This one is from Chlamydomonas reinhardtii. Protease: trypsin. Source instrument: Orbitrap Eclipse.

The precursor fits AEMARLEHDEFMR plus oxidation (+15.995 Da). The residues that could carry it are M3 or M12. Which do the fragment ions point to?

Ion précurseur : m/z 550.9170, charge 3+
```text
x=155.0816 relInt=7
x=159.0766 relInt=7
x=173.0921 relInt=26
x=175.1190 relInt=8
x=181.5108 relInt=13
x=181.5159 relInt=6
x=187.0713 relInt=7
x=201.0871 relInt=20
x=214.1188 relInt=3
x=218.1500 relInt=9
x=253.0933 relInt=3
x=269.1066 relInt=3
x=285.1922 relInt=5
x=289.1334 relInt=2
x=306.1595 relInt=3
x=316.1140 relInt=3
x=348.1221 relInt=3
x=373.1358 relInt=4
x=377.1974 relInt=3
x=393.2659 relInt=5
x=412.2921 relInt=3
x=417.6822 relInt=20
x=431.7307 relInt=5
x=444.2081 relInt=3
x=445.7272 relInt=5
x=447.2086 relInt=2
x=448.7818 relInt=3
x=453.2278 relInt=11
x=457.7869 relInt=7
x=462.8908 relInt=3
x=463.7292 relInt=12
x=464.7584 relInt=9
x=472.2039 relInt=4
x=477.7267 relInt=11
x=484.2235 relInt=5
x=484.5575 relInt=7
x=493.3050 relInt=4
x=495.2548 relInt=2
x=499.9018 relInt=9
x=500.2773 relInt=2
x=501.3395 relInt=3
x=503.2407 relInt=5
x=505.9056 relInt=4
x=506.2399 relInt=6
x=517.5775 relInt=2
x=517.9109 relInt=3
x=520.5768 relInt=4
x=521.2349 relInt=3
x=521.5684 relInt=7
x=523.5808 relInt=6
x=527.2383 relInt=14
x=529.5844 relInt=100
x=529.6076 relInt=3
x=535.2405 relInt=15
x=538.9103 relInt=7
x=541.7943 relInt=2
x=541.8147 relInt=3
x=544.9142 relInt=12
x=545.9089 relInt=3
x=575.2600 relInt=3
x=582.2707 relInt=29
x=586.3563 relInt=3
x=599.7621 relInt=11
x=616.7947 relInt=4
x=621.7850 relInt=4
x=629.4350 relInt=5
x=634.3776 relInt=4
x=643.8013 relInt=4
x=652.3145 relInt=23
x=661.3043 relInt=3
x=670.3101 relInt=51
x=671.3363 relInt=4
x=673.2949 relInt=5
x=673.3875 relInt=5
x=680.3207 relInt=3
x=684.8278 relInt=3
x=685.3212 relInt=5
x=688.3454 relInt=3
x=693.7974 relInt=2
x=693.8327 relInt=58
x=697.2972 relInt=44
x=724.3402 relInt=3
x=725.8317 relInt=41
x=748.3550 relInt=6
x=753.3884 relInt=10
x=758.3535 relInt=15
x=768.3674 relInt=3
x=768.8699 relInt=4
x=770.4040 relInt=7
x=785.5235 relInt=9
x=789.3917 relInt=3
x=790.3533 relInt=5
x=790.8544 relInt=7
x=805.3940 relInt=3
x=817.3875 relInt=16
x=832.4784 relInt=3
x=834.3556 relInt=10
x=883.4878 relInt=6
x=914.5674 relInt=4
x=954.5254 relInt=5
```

What is seen for y4 at 582.2707, y10 2+ at 652.3145 and y5 at 697.2972 fits M3 and does not fit M12. So it is M3: AEM[Oxidation]ARLEHDEFMR.

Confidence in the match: very strong, 99%
What each peak is: a2 at 173.09, y1 at 175.12, b2 at 201.09, y2-NH3 at 289.13, y2 at 306.16, b3 at 348.12, y6 2+ at 417.68, y3 at 453.23, b8 2+ at 477.73, y11 3+ at 484.22, y11 3+ iso1 at 484.56, y12 3+ at 527.24, prec-CH4SO 3+ at 529.58, b9 2+ at 535.24, prec-H2O 3+ at 544.91, b5 at 575.26, y4 at 582.27, b10 2+ at 599.76, y9 2+ at 616.79, y10-NH3 2+ at 643.80, y10 2+ at 652.31, b11 2+ at 673.29, b6 at 688.35, y11-CH4SO 2+ at 693.83, y5 at 697.30, y11 2+ at 725.83, b7-CH4SO at 753.39, y12-CH4SO 2+ at 758.35, a7 at 789.39, y12 2+ at 790.35, y12 2+ iso1 at 790.85, b7 at 817.39, y6 at 834.36